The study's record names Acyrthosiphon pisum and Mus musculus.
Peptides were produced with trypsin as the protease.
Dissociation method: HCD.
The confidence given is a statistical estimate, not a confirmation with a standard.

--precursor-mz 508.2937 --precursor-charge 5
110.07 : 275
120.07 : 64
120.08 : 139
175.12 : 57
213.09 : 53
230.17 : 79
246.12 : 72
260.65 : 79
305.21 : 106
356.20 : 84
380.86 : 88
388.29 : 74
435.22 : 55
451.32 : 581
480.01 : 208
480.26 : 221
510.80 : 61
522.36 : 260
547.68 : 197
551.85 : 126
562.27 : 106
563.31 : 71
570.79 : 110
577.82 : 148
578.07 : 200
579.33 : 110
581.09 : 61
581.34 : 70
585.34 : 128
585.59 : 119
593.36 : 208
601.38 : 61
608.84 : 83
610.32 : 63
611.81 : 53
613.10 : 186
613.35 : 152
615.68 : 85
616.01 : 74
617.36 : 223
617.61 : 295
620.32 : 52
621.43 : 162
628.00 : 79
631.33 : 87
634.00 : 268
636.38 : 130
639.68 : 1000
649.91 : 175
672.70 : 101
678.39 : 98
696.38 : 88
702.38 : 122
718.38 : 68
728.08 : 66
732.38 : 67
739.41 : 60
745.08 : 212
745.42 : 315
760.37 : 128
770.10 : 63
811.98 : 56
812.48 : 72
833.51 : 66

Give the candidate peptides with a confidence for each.
AQRFQEHSRVPVIRPDVAK(tmtpro) (prob. 99%)

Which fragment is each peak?
110.07 = imm. H, 120.08 = imm. F, 213.09 = int PD, 305.21 = cleaved tag, 356.20 = b3, 380.86 = b9+++, 451.32 = y1, 522.36 = y2, 547.68 = y12+++, 551.85 = y7++, 562.27 = b9-NH3++, 570.79 = b9++, 593.36 = y13+++, 601.38 = y8++, 611.81 = b10-NH3++, 620.32 = b10++, 621.43 = y3, 631.33 = b5, 636.38 = y14+++, 639.68 = b16+++, 649.91 = y9++, 672.70 = b17+++, 678.39 = int PVIRPD, 696.38 = b18+++, 718.38 = b12++, 728.08 = y16+++, 732.38 = a6, 760.37 = b6, 833.51 = y5

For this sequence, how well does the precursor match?
The calculated m/z equals 508.2935; accordingly, the error equals +0.4 ppm.